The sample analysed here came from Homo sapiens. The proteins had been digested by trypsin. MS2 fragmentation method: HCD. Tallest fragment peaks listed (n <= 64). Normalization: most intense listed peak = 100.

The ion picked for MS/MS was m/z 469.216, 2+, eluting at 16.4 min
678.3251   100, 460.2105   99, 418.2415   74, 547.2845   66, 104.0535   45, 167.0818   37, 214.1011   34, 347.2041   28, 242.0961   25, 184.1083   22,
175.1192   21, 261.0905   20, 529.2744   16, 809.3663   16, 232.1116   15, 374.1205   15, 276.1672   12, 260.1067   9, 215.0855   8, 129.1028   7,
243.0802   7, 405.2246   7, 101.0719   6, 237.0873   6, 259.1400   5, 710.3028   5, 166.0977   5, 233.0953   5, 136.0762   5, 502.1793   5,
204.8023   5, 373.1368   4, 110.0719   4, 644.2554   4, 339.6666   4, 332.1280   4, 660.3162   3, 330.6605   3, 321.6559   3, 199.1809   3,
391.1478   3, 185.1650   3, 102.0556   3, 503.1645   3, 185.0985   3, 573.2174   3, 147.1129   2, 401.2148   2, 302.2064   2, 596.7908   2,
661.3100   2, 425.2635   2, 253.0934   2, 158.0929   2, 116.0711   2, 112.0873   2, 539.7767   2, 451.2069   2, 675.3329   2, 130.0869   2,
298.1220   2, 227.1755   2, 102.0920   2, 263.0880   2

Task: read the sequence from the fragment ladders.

At charge 2+, a precursor m/z of 469.216 gives a neutral mass of 936.417 Da.

y-ion series, C-terminus onward, starting at 19.018 (water plus a proton):
y1 175.1192: +156.1014 = R
y2 276.1672: +101.0480 = T
y3 347.2041: +71.0369 = A
y4 418.2415: +71.0374 = A
y5 547.2845: +129.0430 = E
y6 678.3251: +131.0406 = M
y7 809.3663: +131.0412 = M
How far from the last y ion to MH+? 128.06 = Q

b series, reading in from the N-terminus, initial value a proton (1.007):
b2 260.1067: +259.0994 = a gap consistent with C(+57.02) + V, or M + Q
b3 391.1478: +131.0411 = M

The peptide QMMEAATR is the match, with a theoretical mass of 936.416 Da.

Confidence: 0.99
Labelled peaks: [(101.07, "a1"), (102.06, "imm(E)"), (104.05, "imm(M)"), (112.09, "imm(R-NH3)"), (158.09, "y1-NH3"), (175.12, "y1"), (232.11, "a2"), (233.10, "internal ME-CO"), (242.10, "b2-H2O"), (243.08, "b2-NH3"), (259.14, "y2-NH3"), (260.11, "b2"), (261.09, "internal ME"), (263.09, "internal MM"), (276.17, "y2"), (330.66, "y6-H2O²⁺"), (332.13, "internal MEA"), (339.67, "y6²⁺"), (347.20, "y3"), (373.14, "b3-H2O"), (374.12, "b3-NH3"), (391.15, "b3"), (401.21, "y4-NH3"), (418.24, "y4"), (460.21, "p-H2O²⁺"), (502.18, "b4-H2O"), (503.16, "b4-NH3"), (529.27, "y5-H2O"), (547.28, "y5"), (573.22, "b5-H2O"), (644.26, "b6-H2O"), (660.32, "y6-H2O"), (678.33, "y6"), (809.37, "y7")]